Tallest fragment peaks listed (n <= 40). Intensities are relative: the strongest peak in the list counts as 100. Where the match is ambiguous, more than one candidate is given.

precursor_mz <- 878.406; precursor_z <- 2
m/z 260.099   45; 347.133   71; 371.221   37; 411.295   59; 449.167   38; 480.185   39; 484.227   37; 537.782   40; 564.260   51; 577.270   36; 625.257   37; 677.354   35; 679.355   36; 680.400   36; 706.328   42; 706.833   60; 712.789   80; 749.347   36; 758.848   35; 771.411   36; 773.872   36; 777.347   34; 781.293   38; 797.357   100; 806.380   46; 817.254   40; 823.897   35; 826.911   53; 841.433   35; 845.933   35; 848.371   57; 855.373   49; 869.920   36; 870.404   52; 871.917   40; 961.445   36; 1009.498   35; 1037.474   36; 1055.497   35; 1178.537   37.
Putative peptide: C(+57.02)VSPEEFTEIM(+15.99)NQR
Confidence: uncertain
Other candidates: none in contention
Peak identities:
m/z 260.099   45 "unassigned"; 347.133   71 "b3"; 371.221   37 "unassigned"; 411.295   59 "unassigned"; 449.167   38 "unassigned"; 480.185   39 "unassigned"; 484.227   37 "unassigned"; 537.782   40 "unassigned"; 564.260   51 "y4"; 577.270   36 "unassigned"; 625.257   37 "unassigned"; 677.354   35 "unassigned"; 679.355   36 "unassigned"; 680.400   36 "unassigned"; 706.328   42 "unassigned"; 706.833   60 "unassigned"; 712.789   80 "unassigned"; 749.347   36 "unassigned"; 758.848   35 "unassigned"; 771.411   36 "unassigned"; 773.872   36 "unassigned"; 777.347   34 "unassigned"; 781.293   38 "unassigned"; 797.357   100 "unassigned"; 806.380   46 "y6"; 817.254   40 "unassigned"; 823.897   35 "unassigned"; 826.911   53 "unassigned"; 841.433   35 "unassigned"; 845.933   35 "unassigned"; 848.371   57 "unassigned"; 855.373   49 "unassigned"; 869.920   36 "unassigned"; 870.404   52 "unassigned"; 871.917   40 "unassigned"; 961.445   36 "unassigned"; 1009.498   35 "unassigned"; 1037.474   36 "y8-NH3"; 1055.497   35 "unassigned"; 1178.537   37 "unassigned".

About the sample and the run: This one is from Homo sapiens. Recorded for this sample: material: esophagogastric junction tissue. Digest: trypsin. Instrument of acquisition: autoflex.